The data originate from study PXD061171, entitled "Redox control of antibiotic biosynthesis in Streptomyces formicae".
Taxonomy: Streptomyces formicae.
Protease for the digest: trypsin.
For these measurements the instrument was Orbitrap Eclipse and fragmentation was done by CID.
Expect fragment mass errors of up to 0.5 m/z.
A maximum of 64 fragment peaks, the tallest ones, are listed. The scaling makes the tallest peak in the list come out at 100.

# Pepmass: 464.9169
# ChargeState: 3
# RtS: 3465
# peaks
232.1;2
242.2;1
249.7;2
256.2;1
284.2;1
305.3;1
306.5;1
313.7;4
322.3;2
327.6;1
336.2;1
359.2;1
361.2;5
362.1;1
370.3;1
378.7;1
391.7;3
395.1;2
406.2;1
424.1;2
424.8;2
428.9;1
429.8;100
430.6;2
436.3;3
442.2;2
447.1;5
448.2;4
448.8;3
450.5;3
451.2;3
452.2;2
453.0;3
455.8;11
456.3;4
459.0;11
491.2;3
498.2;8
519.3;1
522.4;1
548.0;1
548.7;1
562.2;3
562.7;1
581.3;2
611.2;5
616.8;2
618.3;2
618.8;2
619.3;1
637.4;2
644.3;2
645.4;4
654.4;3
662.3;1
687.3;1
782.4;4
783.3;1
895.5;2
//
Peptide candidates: {"[+304.2071]-WYQLHEGR": "secure"}
Formula: C58[13C]7H94N16[15N]2O16 | Mass error: +1.3 ppm | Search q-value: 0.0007 | Protein: Acetyltransferase (KY5_2410, A0A291Q7A0) | Protein positions: 43-50 | Order not shown by the fragments: E6-R8
Labelled peaks:
- 459.0: precursor-H2O+++
- 498.2: y4
- 611.2: y5
- 361.2: y3
- 782.4: b3
- 491.2: b1
- 654.4: b2
- 895.5: b4
- 362.1: y3 M+1
- 783.3: b3 M+1